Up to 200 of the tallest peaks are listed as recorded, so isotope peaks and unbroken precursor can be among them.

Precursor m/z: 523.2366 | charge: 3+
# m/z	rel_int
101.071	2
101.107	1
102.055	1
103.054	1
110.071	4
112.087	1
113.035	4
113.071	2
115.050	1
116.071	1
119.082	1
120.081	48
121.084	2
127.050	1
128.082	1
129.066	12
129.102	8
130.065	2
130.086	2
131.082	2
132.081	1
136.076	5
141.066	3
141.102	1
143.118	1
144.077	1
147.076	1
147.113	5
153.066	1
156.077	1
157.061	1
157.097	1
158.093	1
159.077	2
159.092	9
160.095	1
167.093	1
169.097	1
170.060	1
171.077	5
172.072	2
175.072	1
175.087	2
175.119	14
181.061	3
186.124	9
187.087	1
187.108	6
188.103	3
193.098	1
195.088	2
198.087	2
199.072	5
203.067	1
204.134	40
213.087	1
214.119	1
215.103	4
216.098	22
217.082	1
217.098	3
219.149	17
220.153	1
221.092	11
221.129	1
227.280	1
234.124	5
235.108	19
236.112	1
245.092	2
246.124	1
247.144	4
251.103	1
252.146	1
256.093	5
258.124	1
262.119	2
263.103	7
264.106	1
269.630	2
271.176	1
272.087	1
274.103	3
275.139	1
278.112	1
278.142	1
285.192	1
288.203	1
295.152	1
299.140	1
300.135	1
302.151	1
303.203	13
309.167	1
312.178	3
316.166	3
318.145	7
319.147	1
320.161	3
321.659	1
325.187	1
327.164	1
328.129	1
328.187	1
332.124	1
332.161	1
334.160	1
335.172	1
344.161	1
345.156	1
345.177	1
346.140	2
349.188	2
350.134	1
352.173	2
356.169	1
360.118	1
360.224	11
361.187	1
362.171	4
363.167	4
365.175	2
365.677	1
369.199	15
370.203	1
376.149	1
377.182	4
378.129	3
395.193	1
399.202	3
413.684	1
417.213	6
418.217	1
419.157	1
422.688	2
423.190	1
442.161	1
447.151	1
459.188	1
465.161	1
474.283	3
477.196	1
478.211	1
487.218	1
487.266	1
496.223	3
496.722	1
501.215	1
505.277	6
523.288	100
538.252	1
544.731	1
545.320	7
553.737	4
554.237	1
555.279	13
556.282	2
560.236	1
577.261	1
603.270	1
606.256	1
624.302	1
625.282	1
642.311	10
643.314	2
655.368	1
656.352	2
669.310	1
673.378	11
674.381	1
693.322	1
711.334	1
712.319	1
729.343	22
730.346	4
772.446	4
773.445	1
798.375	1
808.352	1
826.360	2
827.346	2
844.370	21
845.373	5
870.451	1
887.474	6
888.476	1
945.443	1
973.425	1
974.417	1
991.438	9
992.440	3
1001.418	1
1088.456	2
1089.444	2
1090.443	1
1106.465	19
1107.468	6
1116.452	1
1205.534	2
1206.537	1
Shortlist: {"TNFVDFDSSWGHR": "confident"}
Modifications: none | Intensity explained: 50% | Neutral mass: 1566.688 Da | Cleavage: one end was not made by the enzyme | Residues whose order the peaks leave open: T1-N2
Peak assignments:
imm. H: 110.071
imm. R-NH3: 112.087
imm. F: 120.081
imm. F+i: 121.084
SS-CO internal: 147.076
SS-H2O internal: 157.061
y1-NH3: 158.093
imm. W: 159.092
imm. W+i: 160.095
GH-CO internal: 167.093
SS internal: 175.072
y1: 175.119
VD-CO internal: 187.108
a2: 188.103
GH internal: 195.088
b2-H2O: 198.087
b2-NH3: 199.072
DS internal: 203.067
VD internal: 215.103
b2: 216.098
FV-CO internal: 219.149
FV-CO internal+i: 220.153
NF-CO internal: 234.124
DF-CO internal: 235.108
DF-CO internal+i: 236.112
FV internal: 247.144
NF internal: 262.119
DF internal: 263.103
DF internal+i: 264.106
y4-NH3^2: 269.630
y4^2: 278.142
y2-NH3: 295.152
y2: 312.178
y5^2: 321.659
FDS-H2O internal: 332.124
a3: 335.172
b3-H2O: 345.156
b3-NH3: 346.140
FDS internal: 350.134
y3-NH3: 352.173
y6-H2O^2: 356.169
NFV internal: 361.187
FVD internal: 362.171
b3: 363.167
y6^2: 365.175
y6^2+i: 365.677
y3: 369.199
y3+i: 370.203
DFD internal: 378.129
y7-H2O^2: 413.684
y7^2: 422.688
y7^2+i: 423.190
DFDS internal: 465.161
VDFD internal: 477.196
y8-H2O^2: 487.218
y8^2: 496.223
y8^2+i: 496.722
y4-NH3: 538.252
y9-H2O^2: 544.731
y9^2: 553.737
y9^2+i: 554.237
y4: 555.279
y4+i: 556.282
b5-NH3: 560.236
b5: 577.261
y10^2: 603.270
y5-H2O: 624.302
y5-NH3: 625.282
y5: 642.311
y5+i: 643.314
y6-H2O: 711.334
y6-NH3: 712.319
y6: 729.343
y6+i: 730.346
y7-H2O: 826.360
y7-NH3: 827.346
y7: 844.370
y7+i: 845.373
y8-H2O: 973.425
y8: 991.438
y8+i: 992.440
y9-H2O: 1088.456
y9-NH3: 1089.444
y9-NH3+i: 1090.443
y9: 1106.465
y9+i: 1107.468
y10: 1205.534
y10+i: 1206.537

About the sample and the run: Digestion protease: trypsin. Precursors were fragmented using HCD.